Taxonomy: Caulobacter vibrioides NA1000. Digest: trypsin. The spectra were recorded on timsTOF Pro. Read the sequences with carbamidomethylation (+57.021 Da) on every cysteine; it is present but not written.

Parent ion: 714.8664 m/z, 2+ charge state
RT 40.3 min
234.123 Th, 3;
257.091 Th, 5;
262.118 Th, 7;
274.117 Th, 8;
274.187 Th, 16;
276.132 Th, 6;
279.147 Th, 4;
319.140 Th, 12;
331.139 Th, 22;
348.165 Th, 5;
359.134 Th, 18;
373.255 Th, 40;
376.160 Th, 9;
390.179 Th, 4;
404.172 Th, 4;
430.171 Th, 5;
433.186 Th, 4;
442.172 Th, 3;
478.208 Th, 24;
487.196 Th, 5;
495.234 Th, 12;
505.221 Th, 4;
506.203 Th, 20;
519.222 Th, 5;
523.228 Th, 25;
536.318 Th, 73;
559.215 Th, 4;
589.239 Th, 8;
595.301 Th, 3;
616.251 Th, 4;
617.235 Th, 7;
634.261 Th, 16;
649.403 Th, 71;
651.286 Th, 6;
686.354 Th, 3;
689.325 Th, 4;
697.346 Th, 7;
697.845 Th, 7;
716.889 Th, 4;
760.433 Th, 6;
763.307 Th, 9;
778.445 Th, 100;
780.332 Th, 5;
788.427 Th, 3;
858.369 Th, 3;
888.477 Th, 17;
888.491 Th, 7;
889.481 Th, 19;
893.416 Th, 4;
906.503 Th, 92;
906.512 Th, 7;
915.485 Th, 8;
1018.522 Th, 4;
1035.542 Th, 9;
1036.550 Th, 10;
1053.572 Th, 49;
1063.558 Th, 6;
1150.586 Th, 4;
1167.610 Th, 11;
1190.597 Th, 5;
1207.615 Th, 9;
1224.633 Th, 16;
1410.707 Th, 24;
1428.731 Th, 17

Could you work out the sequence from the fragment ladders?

The 2+ precursor ion, m/z 714.8664, has neutral mass 1427.718 Da.

The y ions, taken from the C-terminus, build up from water plus a proton (19.018):
y2 274.187: +255.169 = a gap that could be R + V
y3 373.255: +99.068 = V
y4 536.318: +163.063 = Y
y5 649.403: +113.085 = L/I
y6 778.445: +129.042 = E
y7 906.503: +128.058 = Q
y8 1053.572: +147.069 = F
y9 1167.610: +114.038 = N
y10 1224.633: +57.023 = G
Whole peptide (MH+) minus the last y ion: 204.09 = a gap that could be F + G

Series: b; read from: N-terminus; start: a proton (1.007):
b(n) 262.118: +261.111 = a gap that could be F + N
b(n) 376.160: +114.042 = N
b(n) 523.228: +147.068 = F
b(n) 651.286: +128.058 = Q
b(n) 780.332: +129.046 = E
b(n) 893.416: +113.084 = L/I

Sequence with mass gaps: [204.09 Da]GNFQELYV[255.169 Da]. L = Leu or Ile.

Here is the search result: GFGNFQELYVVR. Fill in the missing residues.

The gap of 204.09 is GF, calculated 204.090.
The gap of 255.169 is VR, calculated 255.170.
Its calculated mass is 1427.720 Da, and the precursor gives 1427.718.

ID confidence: 99%
Ion assignments: 778.445 -> y6+, 906.503 -> y7+, 536.318 -> y4+, 649.403 -> y5+, 1053.572 -> y8+, 373.255 -> y3+, 523.228 -> b5+, 506.203 -> b5-NH3+, 889.481 -> y7-NH3+, 359.134 -> b4-NH3+, 1428.731 -> prec+, 634.261 -> b6-NH3+, 1224.633 -> y10+, 274.187 -> y2+, 495.234 -> a5+, 319.140 -> int. FGN, 1167.610 -> y9+, 1036.550 -> y8-NH3+, 1207.615 -> y10-NH3+, 763.307 -> b7-NH3+, 376.160 -> b4+, 262.118 -> b3+, 888.491 -> y7-H2O+, 760.433 -> y6-H2O+, 276.132 -> int. FQ, 651.286 -> b6+, 780.332 -> b7+, 519.222 -> int. NFQE, 348.165 -> a4+, 893.416 -> b8+, 390.179 -> int. NFQ, 1150.586 -> y9-NH3+, 505.221 -> b5-H2O+, 234.123 -> a3+, 686.354 -> y11++